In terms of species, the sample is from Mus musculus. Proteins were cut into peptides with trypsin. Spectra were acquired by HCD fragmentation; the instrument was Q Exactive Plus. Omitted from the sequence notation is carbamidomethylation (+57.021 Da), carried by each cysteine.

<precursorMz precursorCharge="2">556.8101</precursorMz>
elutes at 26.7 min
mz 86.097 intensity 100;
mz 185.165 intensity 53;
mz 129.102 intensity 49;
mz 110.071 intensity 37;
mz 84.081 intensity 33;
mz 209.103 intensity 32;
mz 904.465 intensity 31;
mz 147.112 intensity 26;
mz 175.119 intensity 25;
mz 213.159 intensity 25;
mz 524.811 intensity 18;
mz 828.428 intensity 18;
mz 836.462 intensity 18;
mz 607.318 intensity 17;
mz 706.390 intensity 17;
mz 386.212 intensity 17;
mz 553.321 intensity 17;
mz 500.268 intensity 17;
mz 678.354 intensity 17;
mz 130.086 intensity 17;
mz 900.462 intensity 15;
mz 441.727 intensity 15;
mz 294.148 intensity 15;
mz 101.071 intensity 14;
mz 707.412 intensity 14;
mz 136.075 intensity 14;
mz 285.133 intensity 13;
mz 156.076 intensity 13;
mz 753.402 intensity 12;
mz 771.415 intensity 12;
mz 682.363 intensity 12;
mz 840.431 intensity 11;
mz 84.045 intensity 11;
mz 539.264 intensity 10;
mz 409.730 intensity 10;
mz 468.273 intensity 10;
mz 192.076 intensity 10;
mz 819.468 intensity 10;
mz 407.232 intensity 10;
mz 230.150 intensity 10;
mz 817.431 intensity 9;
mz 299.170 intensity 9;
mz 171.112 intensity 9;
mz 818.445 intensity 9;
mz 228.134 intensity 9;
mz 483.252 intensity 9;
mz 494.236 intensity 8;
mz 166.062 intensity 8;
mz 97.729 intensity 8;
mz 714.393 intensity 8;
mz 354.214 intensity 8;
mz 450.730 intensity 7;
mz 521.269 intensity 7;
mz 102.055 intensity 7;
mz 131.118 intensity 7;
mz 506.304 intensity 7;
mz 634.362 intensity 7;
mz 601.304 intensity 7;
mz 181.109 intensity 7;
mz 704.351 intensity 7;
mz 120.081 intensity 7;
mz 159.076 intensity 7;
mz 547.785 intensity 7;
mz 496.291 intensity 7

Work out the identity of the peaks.
- immonium E-H2O, 84.045
- immonium K-NH3, 84.081
- immonium L/I, 86.097
- immonium Q, 101.071
- immonium E, 102.055
- immonium H, 110.071
- y1-H2O, 129.102
- y1-NH3, 130.086
- y1, 147.112
- a2, 185.165
- b2, 213.159
- internal QV, 228.134
- y2-CH4SO, 230.150
- y2, 294.148
- y6-CH4SO^2, 354.214
- y6^2, 386.212
- y3, 407.232
- y7-H2O^2, 441.727
- y7^2, 450.730
- internal VEHQ, 494.236
- y8^2, 500.268
- y4, 506.304
- prec-CH4SO^2, 524.811
- b5, 607.318
- y5, 634.362
- b6, 706.390
- y6, 771.415
- b7, 819.468
- y7-CH4SO, 836.462
- y7, 900.462

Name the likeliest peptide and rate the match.
1) IVEHQVLM[+15.9949]K [very strong]

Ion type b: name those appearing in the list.
b2, b5, b6 and b7.